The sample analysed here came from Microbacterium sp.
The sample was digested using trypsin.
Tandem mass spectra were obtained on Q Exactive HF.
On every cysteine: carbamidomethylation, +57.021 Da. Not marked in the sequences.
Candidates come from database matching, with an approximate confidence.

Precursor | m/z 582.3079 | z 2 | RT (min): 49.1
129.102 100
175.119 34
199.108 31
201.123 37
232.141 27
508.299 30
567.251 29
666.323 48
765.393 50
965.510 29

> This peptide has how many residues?
It has 11 residues.

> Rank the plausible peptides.
TPTVVVGYDGR
Certainty: 0.99

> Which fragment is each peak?
175.119 y1 | 199.108 b2 | 201.123 internal TV | 232.141 y2 | 567.251 y5 | 666.323 y6 | 765.393 y7 | 965.510 y9

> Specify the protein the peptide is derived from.
Phosphomannomutase (DC432_00335, A0A2T7WXK1, Microbacterium testaceum), residues 92 to 102; number of other genes with the same peptide: 6.